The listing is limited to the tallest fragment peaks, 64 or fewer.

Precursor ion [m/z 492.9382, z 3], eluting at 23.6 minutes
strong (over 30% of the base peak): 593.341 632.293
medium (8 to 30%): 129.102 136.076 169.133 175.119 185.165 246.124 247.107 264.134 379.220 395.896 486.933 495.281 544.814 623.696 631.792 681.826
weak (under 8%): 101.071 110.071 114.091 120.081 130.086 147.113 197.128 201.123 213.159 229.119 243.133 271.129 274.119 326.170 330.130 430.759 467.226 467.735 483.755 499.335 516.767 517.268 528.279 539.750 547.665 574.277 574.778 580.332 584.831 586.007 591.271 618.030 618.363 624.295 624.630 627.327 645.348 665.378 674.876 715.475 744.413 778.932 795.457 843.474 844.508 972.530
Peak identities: 175.119 y1; 430.759 y7(2+); 495.281 y8(2+); 544.814 y9(2+); 593.341 y10(2+); 395.896 y10(3+); 674.876 y11(2+); 645.348 y5-NH3; 744.413 y6-NH3; 972.530 y8-NH3; 584.831 y10-NH3(2+); 274.119 b2-H2O; 101.071 a1; 264.134 a2; 486.933 parent-H2O(3+); 169.133 internal-PV-CO; 197.128 internal-PV; 201.123 internal-VE-CO; 229.119 internal-VE; 326.170 internal-PVE; 136.076 immonium Y
Possible peptides:
  QYPVEVVYRAPR, probability 99%
Mods: none | Chemical formula: C68H105N19O18 | Precursor mass error: +2.9 ppm | Intensity explained: 49% | Backbone bonds with an ion: 6 of 11 | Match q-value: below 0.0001 | Source protein: Helicase ATP-dependent domain protein (Amuc_1633, B2UM09) | Residues: 185-196 | Species: Akkermansia muciniphila | Order not shown by the fragments: V6-P11

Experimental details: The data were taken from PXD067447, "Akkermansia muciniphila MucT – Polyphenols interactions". The biological source of the sample is Akkermansia muciniphila ATCC BAA-835. Conditions of this sample: strain: MucT (ATCC BAA-835); material: cells; medium: basal medium; treatment: vehicle control; time: 12 h. Enzymatic digestion was performed using trypsin. Instrument: Orbitrap Exploris 480 (fragmentation by HCD).